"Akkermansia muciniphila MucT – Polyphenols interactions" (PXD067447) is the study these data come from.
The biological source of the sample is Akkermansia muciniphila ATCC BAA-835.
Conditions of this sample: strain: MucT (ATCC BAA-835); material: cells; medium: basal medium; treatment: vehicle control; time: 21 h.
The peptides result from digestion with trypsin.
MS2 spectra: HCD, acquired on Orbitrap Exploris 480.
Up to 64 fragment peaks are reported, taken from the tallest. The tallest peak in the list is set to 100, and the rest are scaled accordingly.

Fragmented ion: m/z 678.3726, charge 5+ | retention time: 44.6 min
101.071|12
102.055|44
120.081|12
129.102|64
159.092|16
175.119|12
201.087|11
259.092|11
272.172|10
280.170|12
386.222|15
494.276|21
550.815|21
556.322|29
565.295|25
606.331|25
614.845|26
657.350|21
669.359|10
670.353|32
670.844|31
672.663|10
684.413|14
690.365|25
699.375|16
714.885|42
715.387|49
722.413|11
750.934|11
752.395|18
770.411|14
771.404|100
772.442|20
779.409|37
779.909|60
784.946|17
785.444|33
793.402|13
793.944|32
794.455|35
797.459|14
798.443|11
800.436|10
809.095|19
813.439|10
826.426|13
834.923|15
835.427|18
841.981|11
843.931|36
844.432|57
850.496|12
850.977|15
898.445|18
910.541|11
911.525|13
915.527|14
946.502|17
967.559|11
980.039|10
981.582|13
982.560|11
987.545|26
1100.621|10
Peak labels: 175.119 y1, 797.459 b7, 910.541 b8, 981.582 b9, 793.944 b15^2, 850.496 b16^2, 800.436 b22^3, 771.404 y14-H2O^2, 784.946 b15-H2O^2, 785.444 b15-NH3^2, 841.981 b16-NH3^2, 101.071 imm(Q), 102.055 imm(E)
Best candidate: IKQINEALAKYGIGSIEEAEQLCLSKGINVR
Confidence: 0.60
Other possibilities: none close
Measured neutral mass: 3386.827 Da